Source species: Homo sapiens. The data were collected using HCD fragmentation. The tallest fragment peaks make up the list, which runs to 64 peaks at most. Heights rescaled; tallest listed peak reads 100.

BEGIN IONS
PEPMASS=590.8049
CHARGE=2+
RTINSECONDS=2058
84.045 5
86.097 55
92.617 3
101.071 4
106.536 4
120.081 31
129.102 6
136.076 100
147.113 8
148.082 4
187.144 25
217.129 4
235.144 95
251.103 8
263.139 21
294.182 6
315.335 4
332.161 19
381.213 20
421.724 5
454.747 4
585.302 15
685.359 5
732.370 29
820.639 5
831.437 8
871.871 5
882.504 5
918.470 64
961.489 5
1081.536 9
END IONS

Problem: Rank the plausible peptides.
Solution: VYSVFGFSFK
Match probability: 99%

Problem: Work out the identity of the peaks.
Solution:
m/z 136.076: imm(Y)
m/z 235.144: a2
m/z 918.470: y8
m/z 120.081: imm(F)
m/z 732.370: y6
m/z 263.139: b2
m/z 381.213: y3
m/z 332.161: b3-H2O
m/z 585.302: y5
m/z 1081.536: y9
m/z 831.437: y7
m/z 147.113: y1
m/z 251.103: internal YS
m/z 294.182: y2
m/z 129.102: y1-H2O

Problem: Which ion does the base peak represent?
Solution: The peak at m/z 136.076 belongs to imm(Y), i.e. the immonium ion of tyrosine.

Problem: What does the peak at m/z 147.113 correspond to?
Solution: m/z 147.113 = y1; the last residue (K), charge 1+.

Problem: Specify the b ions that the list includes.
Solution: b2.

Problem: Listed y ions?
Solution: y1, y2, y3, y5, y6, y7, y8 and y9.